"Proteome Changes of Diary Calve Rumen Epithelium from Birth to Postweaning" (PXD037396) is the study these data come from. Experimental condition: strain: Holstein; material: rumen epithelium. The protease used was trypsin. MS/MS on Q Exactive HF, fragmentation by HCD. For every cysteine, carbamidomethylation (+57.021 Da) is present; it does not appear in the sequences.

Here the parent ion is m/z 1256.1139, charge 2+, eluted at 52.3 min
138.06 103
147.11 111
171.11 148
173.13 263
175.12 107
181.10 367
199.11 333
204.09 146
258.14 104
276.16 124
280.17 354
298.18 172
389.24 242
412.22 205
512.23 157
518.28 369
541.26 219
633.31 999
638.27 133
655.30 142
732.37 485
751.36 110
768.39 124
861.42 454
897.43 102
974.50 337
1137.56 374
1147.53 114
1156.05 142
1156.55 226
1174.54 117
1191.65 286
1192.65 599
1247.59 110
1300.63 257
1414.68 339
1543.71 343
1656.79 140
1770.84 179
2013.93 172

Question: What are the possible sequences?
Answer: SIPTVNENLENYYLEVN(deam)ELEK - almost certain, 99%

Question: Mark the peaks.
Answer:
147.11: y1+
171.11: int(PT-CO)
173.13: a2+
181.10: int(PT-H2O)
199.11: int(PT)
258.14: y2-H2O+
276.16: y2+
280.17: b3-H2O+
298.18: b3+
389.24: y3+
412.22: int(PTVN)
518.28: y4+
541.26: int(PTVNE)
633.31: y5+
655.30: int(PTVNEN)
732.37: y6+
861.42: y7+
974.50: y8+
1137.56: y9+
1147.53: y19-NH3++
1156.05: y19++
1156.55: y19++ isotope
1247.59: prec-NH3++
1300.63: y10+
1414.68: y11+
1543.71: y12+
1656.79: y13+
1770.84: y14+
2013.93: y16+

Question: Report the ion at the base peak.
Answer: That peak, m/z 633.31, is y5+: the last 5 residues (NELEK), charge 1+.

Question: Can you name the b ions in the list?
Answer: b3.

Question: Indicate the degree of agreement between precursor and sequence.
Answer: Theoretical m/z = 1256.1105, thus error = +2.7 ppm.

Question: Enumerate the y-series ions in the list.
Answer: y1, y2, y3, y4, y5, y6, y7, y8, y9, y10, y11, y12, y13, y14, y16 and y19.